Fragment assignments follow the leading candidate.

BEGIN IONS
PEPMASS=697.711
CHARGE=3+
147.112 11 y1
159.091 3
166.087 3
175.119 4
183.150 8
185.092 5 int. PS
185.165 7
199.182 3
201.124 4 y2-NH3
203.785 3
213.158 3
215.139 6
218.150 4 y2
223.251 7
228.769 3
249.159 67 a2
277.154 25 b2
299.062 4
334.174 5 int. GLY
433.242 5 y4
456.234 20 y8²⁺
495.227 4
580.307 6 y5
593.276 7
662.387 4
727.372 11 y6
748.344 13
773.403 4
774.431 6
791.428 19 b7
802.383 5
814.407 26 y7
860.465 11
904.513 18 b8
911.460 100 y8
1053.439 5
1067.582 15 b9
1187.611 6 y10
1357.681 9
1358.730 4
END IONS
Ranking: {"YIIESKGLYLPSFFNTAK": "confident, 99%"}
Modified residues: none; Molecular formula: C101H151N21O27; Monoisotopic mass: 2090.1088 Da; Matched intensity: 74%

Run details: Sample species: Arabidopsis thaliana. Sample details: material: seedlings; time: 14 days; extract: anti-GFP co-immunoprecipitate. Cleaved with trypsin. Data were collected on Q Exactive. These are deconvoluted peaks, so an ion of higher charge, the precursor included, can appear at its 1+ m/z.